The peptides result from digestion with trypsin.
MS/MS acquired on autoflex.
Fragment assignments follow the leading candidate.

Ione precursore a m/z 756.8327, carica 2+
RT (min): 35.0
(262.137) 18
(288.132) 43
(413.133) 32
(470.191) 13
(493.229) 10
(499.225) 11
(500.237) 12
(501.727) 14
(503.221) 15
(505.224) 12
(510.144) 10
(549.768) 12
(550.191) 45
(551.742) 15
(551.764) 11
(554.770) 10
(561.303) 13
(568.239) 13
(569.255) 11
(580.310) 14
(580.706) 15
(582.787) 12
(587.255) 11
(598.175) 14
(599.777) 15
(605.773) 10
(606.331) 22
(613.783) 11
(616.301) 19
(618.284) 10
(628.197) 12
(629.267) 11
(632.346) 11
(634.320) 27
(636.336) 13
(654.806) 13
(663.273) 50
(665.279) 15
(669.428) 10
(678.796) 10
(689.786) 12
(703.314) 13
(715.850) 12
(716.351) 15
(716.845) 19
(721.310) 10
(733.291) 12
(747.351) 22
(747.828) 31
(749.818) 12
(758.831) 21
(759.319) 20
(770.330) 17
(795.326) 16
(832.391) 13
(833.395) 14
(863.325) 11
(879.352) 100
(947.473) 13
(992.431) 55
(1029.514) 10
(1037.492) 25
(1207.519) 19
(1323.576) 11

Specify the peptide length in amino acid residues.
Its length is 13 residues.

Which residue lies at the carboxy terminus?
Lysine [K].

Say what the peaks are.
ion	m/z
y2	262.137
b3-H2O	288.132
y3	413.133
b5-H2O	503.221
y4	550.191
y9-H2O 2+	551.742
b6-H2O	616.301
b6	634.320
y5	663.273
precursor-H2O 2+	747.828
b8-H2O	832.391
y7	879.352
y8	992.431
y10	1207.519

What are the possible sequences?
GTFSQLSELHC(triox)DK
Reliability: good

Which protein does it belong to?
Hemoglobin subunit delta (HBD, P02042), residues 84 to 96.